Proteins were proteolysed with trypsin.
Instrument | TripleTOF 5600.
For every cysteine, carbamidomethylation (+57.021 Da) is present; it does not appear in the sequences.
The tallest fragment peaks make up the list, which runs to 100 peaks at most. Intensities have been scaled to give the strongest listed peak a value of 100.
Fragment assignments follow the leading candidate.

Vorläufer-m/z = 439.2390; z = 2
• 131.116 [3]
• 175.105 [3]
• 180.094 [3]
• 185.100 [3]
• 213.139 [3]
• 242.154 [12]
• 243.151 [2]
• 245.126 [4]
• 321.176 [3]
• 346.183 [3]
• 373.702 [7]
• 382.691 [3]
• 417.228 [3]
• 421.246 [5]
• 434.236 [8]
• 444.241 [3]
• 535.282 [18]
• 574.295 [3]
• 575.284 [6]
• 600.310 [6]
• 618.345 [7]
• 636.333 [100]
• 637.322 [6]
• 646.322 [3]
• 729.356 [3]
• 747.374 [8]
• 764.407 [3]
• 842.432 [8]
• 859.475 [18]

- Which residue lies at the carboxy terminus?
  Arginine (R).

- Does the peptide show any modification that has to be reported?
  None to report.

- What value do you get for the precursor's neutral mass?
  876.463 Da, obtained as 2 × (m/z − 1.00728).

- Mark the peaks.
  434.236 (y4), 535.282 (y5), 636.333 (y6), 382.691 (y7^2), 242.154 (b2), 444.241 (b4), 245.126 (y2-NH3), 747.374 (y7-NH3)

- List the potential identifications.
  LQTTATSR (0.99)

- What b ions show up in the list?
  b2 and b4.